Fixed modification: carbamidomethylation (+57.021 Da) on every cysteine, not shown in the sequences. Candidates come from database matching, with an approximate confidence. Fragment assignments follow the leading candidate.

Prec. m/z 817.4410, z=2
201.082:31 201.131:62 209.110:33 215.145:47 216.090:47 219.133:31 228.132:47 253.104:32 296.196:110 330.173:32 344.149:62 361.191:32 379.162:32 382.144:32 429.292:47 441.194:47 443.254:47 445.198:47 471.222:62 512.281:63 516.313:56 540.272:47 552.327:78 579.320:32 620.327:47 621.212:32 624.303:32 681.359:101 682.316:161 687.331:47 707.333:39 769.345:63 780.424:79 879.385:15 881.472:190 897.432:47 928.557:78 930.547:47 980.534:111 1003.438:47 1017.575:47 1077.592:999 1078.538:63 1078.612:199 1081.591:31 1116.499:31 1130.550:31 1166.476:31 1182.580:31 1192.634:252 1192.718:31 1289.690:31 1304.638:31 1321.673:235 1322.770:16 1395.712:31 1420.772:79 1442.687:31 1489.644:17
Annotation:
- b3-H2O, 296.20
- b4, 443.25
- b5-NH3, 540.27
- y5, 681.36
- y6, 780.42
- y7, 881.47
- y8, 980.53
- y9, 1077.59
Top hit: LTVENPVTVEYITR, 0.90
Formula: C73H120N18O24
Calculated mass: 1632.8723 Da
Precursor mass error: -3.0 ppm
Share of listed intensity explained: 37%
Bonds covered: 6 of 13
Order not fixed by the main ion series: L1-E4, E10-R14

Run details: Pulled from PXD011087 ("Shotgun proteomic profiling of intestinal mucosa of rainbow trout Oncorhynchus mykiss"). The biological source of the sample is Oncorhynchus mykiss. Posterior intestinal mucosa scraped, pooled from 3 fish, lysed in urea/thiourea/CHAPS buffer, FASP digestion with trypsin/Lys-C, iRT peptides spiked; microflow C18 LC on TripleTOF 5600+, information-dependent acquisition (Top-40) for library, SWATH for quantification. Conditions of this sample: material: posterior intestinal mucosa; treatment: Yersinia ruckeri biotype 2 (A7959-11) bath exposure; time: 3 days post exposure; extract: FASP tryptic digest. Digestion of the proteins employed trypsin. Mass spectrometer: TripleTOF 5600.